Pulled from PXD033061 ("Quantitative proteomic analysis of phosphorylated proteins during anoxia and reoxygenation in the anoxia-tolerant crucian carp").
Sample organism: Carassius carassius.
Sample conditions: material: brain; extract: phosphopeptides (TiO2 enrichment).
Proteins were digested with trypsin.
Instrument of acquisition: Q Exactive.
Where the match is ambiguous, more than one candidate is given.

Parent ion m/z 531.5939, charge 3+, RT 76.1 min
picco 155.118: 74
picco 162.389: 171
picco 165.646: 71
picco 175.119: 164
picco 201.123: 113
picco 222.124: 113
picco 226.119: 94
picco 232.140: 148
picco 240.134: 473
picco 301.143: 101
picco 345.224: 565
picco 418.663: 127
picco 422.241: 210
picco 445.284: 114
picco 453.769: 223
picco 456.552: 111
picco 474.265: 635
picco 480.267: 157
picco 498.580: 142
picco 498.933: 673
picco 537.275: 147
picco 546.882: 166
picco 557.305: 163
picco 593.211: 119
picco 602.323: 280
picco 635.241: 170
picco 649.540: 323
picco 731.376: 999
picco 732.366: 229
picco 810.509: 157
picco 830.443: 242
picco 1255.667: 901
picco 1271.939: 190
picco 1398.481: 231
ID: [Gln->pyro-Glu]-QKS[Phospho]LDKVEQELGR
How sure: 99%
PTMs: cyclisation to pyroglutamate on the N-terminus and phosphorylation on S3; Calculated mass: 1591.7607 Da; Matched intensity: 56%; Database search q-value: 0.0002; Observed mass: 1591.760 Da; Order not shown by the fragments: Q1-K2, S3-L4, V7-E8
Annotated peaks: 175.12 = y1, 232.14 = y2, 345.22 = y3, 474.27 = y4, 602.32 = y5, 830.44 = y7, 537.28 = y9^2, 240.13 = b2, 635.24 = b5, 1255.67 = y11-H3PO4, 732.37 = y12-H2O^2, 222.12 = b2-H2O, 422.24 = b4-H3PO4, 498.93 = parent-H3PO4^3